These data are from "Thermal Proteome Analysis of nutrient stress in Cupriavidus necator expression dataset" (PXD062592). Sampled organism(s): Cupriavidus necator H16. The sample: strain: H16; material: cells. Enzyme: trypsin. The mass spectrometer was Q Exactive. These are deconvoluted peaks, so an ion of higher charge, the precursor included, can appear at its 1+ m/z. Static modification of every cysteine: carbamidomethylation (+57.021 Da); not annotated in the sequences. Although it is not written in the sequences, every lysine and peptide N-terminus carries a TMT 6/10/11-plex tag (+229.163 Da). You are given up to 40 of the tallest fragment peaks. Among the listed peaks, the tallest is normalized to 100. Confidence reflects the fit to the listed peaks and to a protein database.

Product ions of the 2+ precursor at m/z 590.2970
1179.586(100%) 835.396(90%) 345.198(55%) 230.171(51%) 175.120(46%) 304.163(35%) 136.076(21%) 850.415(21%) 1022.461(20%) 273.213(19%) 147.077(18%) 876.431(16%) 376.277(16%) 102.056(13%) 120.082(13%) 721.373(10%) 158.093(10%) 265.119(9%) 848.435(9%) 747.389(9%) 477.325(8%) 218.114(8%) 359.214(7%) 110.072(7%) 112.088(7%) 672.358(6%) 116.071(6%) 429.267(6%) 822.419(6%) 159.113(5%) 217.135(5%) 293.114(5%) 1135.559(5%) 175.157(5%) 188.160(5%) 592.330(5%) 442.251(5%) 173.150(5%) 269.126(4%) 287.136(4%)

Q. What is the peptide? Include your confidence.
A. DPFTGEER [99%]

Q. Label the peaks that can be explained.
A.
y1+	175.12
y2+	304.16
y7+	835.40
b1+	345.20
b2+	442.25
b5+	747.39
b6+	876.43
y1-NH3+	158.09
y2-NH3+	287.14
b4-H2O+	672.36
a6+	848.44
p+	1179.59
imm(E)	102.06
imm(R-NH3)	112.09
imm(F)	120.08
whole tag	230.17

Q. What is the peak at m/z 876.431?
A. m/z: 876.431 | Ion: b6+ | Description: the first 6 residues (DPFTGE), charge 1+